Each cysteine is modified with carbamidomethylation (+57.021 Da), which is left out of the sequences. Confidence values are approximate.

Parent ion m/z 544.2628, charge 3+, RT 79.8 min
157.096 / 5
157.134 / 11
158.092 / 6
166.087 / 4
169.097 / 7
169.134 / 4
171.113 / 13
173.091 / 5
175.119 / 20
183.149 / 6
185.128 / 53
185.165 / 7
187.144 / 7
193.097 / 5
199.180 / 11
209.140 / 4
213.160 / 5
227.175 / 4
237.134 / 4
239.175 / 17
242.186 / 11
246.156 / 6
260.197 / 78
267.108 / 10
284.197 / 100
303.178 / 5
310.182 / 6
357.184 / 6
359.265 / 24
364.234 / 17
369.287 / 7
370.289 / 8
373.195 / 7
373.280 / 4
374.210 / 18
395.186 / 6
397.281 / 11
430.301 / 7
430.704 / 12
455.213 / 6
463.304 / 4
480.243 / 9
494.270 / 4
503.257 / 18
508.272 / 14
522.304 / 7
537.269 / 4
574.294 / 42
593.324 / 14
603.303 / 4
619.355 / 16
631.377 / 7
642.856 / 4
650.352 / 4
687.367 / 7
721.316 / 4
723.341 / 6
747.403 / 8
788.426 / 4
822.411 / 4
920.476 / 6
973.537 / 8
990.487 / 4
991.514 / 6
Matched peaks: y4 = 537.269; y5 +L = 650.352; y6 +P = 747.403; y6++ = 374.210; b2 +HE = 267.108; b6 = 721.316
Ranked matches: {"HEPLEDYPLENFK": "highly likely"}
Modifications: none
Precursor error: -0.6 ppm
Matched intensity: 7%
Bond coverage: 5 of 12
Protein: Type IV pilus assembly protein PilP (pilP, Q1LI85)
Residues: 96-108
Neutral mass: 1629.767 Da
Likely co-fragmented peptide: IIHVADATGHAVVTTLAEQAR/4 at m/z 544.05, with y1 = 175.119; b2 = 227.175; y2 = 246.156; b3 = 364.234; b4 = 463.304; y4 = 503.257; y5 = 574.294; y7 = 788.426

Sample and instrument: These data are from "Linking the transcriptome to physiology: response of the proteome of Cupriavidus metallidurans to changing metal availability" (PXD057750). The sample material stems from Cupriavidus metallidurans CH34. Cupriavidus metallidurans CH34 and its plasmid-free derivative AE104 were challenged with a toxic metal mix or starved of metals with EDTA and compared with untreated controls. Label-free bottom-up proteomics measured the proteome changes after 3 hours (1.5 cell duplications), in soluble and membrane fractions. Sample details: medium: Tris-buffered mineral salt medium with sodium gluconate. Protease: trypsin. Recorded with HCD fragmentation (instrument: Orbitrap Exploris 480).